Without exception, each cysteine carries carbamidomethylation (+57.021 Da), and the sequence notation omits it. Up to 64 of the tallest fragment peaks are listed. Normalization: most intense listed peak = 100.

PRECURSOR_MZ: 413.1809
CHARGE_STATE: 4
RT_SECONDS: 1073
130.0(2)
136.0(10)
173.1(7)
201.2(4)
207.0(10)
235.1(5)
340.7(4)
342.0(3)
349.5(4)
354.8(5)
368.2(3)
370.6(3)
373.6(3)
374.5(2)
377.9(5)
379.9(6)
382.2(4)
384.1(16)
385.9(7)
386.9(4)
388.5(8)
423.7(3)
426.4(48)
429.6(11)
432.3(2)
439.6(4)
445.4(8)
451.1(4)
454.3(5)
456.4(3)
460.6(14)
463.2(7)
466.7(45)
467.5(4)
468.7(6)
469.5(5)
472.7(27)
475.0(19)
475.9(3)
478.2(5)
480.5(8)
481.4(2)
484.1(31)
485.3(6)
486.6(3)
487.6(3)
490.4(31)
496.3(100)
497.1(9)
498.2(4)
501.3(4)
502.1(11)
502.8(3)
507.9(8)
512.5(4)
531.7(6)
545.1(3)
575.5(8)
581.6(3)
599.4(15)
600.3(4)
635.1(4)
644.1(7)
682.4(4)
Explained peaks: 136.0 imm. Y, 207.0 a2, 235.1 b2, 384.1 y9+++, 429.6 y10+++, 472.7 y11+++, 496.3 y4, 497.1 y4 isotope, 501.3 b4, 502.1 b12+++, 682.4 y5
Interpretation: YAEHSHDKWSM(ox)DK
Confidence: 98%
Modifications: oxidation on M11
Formula: C71H100N20O24S
Monoisotopic mass: 1648.6940 Da
Cleavages seen: 6 of 12
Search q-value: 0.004
Neutral mass: 1648.694 Da

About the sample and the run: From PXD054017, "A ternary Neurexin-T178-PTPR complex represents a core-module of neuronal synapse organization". The study covers Mus musculus and Rattus norvegicus. Sample conditions: material: brain membrane fraction; treatment: affinity purification with anti-GBRG2; method: Orbitrap Elite, CID top10. Proteins were digested with trypsin. Low-resolution MS/MS; allow 0.5 m/z on fragment masses.